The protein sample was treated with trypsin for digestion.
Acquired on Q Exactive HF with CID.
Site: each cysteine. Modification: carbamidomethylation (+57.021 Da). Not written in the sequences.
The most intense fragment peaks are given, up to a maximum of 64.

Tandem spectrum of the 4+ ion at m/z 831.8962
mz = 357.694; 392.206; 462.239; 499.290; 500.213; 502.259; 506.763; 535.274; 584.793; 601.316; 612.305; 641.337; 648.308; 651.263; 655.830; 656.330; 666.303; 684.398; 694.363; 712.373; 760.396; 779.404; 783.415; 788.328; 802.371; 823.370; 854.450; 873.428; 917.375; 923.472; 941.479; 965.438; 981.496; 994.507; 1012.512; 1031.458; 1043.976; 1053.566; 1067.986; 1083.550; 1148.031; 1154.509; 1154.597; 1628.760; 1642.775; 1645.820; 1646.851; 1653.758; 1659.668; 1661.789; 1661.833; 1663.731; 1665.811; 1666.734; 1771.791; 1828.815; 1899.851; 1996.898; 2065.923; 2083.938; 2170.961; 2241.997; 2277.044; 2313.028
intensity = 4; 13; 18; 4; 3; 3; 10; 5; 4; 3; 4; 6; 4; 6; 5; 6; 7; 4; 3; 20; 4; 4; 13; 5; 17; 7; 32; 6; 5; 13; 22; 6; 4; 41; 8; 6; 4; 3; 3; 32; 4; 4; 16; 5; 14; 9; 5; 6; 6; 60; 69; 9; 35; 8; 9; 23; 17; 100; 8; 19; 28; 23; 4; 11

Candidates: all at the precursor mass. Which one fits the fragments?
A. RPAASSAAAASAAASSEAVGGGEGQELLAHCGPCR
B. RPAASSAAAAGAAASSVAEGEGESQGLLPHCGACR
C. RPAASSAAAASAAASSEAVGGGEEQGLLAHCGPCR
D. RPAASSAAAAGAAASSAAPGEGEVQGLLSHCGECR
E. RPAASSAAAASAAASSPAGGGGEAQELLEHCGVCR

Answer: E, RPAASSAAAASAAASSPAGGGGEAQELLEHCGVCR.

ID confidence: 99%
Annotation: y19 (1996.898); b12-H2O (994.507); b10 (854.450); b13 (1083.550); y21 (2170.961); y22 (2241.997); y17 (1828.815); b11 (941.479); b8 (712.373); y20 (2083.938); b11-H2O++ (462.239); y18 (1899.851); b14 (1154.597); b9++ (392.206); b9 (783.415); b11-H2O (923.472); y23 (2313.028); b12++ (506.763); y16 (1771.791); b12 (1012.512); y20-H2O (2065.923); y19+++ (666.303); b16-NH3++ (656.330); y5 (651.263); b7 (641.337); y7 (917.375); y6 (788.328); b16-H2O++ (655.830); b15-H2O++ (612.305); b27-H2O (2277.044); b27++ (1148.031); b8-H2O (694.363)